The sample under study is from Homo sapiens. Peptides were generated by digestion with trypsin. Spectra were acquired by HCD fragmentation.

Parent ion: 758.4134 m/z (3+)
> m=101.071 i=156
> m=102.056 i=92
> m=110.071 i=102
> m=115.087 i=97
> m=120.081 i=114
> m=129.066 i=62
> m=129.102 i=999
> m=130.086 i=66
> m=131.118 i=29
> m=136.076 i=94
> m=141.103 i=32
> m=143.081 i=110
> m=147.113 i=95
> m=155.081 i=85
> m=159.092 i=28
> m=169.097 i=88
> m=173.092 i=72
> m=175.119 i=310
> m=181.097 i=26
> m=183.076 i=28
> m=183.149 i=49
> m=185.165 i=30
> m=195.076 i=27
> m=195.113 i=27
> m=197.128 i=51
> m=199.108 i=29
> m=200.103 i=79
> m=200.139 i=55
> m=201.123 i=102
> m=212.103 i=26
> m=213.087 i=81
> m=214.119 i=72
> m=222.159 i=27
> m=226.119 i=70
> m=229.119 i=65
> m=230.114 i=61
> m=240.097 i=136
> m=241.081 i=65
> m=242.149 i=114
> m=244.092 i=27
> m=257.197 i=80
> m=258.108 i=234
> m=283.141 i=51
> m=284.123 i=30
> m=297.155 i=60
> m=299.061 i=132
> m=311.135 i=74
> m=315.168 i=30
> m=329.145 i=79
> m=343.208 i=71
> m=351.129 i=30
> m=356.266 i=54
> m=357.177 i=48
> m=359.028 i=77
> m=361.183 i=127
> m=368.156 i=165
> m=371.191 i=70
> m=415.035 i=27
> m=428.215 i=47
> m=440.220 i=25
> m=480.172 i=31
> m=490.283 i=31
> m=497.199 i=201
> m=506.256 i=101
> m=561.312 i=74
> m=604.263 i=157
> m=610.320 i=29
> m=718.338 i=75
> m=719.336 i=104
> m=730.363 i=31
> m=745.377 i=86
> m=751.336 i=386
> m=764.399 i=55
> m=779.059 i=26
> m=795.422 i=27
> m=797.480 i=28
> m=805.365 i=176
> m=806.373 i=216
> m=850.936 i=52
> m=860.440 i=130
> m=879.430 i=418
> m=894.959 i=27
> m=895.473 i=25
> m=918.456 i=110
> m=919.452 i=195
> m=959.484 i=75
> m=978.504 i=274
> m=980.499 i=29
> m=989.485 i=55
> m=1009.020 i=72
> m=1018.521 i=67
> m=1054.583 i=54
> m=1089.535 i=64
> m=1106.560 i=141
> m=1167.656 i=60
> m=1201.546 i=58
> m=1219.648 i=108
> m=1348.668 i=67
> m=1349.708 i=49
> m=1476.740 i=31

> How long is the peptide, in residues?
Number of residues: 19.

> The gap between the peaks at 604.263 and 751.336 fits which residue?
The peaks are 147.073 apart, matching phenylalanine (F) with residue mass 147.068.

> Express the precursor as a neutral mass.
2272.218 Da, i.e. (m/z − 1.00728) × 3.

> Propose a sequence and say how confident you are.
KKVEAQLQELQVKFNEGER (99%)

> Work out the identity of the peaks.
129.102 [b2++]; 879.430 [y7]; 751.336 [y6]; 175.119 [y1]; 978.504 [y8]; 258.108 [QE internal]; 604.263 [y5]; 101.071 [imm(Q)]; 1106.560 [y9]; 240.097 [QE-H2O internal]; 361.183 [y3]; 120.081 [imm(F)]; 242.149 [QL internal]; 1219.648 [y10]; 201.123 [VE-CO internal]; 102.056 [imm(E)]; 257.197 [b2]; 329.145 [EAQ internal]; 200.103 [AQ internal]; 959.484 [y16++]; 311.135 [EAQ-H2O internal]; 1009.020 [y17++]; 371.191 [LQE internal]; 1348.668 [y11]; 229.119 [VE internal]; 1089.535 [y9-NH3]; 230.114 [QE-CO internal]; 1167.656 [b10]; 356.266 [b3]; 1054.583 [b9]; 850.936 [y14-NH3++]; 428.215 [VEAQ internal]; 730.363 [y12-NH3++]; 1476.740 [y12]; 610.320 [y10++]; 797.480 [b7]; 894.959 [y15++]; 795.422 [y13++]; 244.092 [NE internal]; 181.097 [y3++]; 440.220 [y7++]

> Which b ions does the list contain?
b2, b3, b7, b9 and b10.

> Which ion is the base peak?
It is b2++ at m/z 129.102: the first 2 residues (KK), charge 2+.

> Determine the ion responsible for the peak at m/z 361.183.
The peak at m/z 361.183 belongs to y3, i.e. the last 3 residues (GER), charge 1+.